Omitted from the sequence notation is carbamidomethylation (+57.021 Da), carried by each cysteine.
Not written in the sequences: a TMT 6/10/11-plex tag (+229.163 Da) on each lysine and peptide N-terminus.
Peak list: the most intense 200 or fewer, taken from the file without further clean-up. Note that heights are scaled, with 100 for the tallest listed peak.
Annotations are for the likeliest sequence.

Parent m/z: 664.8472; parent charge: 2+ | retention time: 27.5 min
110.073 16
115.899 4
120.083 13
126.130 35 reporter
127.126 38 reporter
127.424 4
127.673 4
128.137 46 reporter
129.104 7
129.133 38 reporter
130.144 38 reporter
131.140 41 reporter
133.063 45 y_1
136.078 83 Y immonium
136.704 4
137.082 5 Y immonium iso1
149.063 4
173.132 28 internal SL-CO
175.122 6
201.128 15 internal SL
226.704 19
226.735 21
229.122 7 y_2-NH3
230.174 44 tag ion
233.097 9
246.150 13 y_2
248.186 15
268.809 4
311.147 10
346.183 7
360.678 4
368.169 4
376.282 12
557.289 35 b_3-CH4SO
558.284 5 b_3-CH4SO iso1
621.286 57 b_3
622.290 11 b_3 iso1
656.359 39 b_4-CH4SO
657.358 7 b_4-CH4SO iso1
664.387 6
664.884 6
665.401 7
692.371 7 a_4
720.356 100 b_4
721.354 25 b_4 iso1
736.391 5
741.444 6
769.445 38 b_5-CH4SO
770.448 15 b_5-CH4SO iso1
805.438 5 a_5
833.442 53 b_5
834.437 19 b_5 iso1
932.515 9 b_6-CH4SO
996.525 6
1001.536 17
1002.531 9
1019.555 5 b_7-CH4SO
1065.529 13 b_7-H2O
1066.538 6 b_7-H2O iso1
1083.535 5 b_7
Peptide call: M[Oxidation]EDVIYSLN
Est. probability: 99%
Formula: C55[13C]4H94N11[15N]O20S; Calculated mass: 1327.6533 Da; Matched intensity: 80%; Bond coverage: 5 of 8; Neutral mass: 1327.680 Da; Cleavage: one end was not made by the enzyme

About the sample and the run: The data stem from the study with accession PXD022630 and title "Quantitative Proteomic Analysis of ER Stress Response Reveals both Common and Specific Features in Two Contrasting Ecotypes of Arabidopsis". Species of origin: Arabidopsis thaliana. Sample details: material: whole seedlings. The digestion used trypsin. Peptides were fragmented with HCD and the spectra were recorded on Q Exactive.